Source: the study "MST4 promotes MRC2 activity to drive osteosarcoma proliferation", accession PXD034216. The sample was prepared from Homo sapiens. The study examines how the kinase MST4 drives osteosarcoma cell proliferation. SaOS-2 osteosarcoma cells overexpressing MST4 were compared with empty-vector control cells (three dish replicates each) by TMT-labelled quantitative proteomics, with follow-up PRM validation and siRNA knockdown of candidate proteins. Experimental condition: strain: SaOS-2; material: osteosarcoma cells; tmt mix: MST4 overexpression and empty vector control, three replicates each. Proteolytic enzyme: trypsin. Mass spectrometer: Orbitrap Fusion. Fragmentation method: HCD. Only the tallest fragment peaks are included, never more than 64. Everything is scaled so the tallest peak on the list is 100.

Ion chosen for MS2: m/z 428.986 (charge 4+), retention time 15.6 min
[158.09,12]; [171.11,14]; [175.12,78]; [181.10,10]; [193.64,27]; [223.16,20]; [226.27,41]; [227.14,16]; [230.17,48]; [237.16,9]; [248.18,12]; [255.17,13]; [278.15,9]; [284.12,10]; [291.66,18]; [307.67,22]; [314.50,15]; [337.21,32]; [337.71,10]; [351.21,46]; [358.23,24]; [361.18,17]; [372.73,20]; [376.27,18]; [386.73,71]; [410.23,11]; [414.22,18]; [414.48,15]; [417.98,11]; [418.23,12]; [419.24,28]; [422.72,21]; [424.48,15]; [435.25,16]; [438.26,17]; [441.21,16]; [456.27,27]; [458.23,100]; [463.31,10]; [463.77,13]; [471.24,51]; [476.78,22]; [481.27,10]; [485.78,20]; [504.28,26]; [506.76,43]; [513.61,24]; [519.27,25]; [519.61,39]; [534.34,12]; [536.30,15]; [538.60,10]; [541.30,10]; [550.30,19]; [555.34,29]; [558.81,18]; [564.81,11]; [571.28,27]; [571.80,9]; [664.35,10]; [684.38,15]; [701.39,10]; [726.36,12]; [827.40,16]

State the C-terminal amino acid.
Arginine, i.e. R.

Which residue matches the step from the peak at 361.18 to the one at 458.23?
The peaks are 97.05 apart, matching proline (P) with residue mass 97.05.

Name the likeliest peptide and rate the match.
(tmt)-RSVEAPTERPGER
Confidence: 99%

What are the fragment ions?
158.09 = y1-NH3, 175.12 = y1, 181.10 = y3++, 193.64 = b1++, 230.17 = cleaved tag, 237.16 = b2++, 284.12 = PGE internal, 307.67 = y5++, 314.50 = y8+++, 351.21 = b4++, 361.18 = y3, 386.73 = b5++, 419.24 = b9+++, 422.72 = y7++, 424.48 = prec-H2O++++, 435.25 = b6++, 441.21 = y4-NH3, 456.27 = b2-NH3, 458.23 = y4, 471.24 = y8++, 476.78 = b7-H2O++, 485.78 = b7++, 506.76 = y9++, 513.61 = b12+++, 541.30 = b8-H2O++, 550.30 = b8++, 555.34 = b3-NH3, 571.28 = y10++, 684.38 = b4-NH3, 726.36 = y6-NH3, 827.40 = y7-NH3

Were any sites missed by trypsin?
1, C-terminal to R1.

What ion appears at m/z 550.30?
The ion b8++ gives the peak at m/z 550.30; it corresponds to the first 8 residues (RSVEAPTE), charge 2+.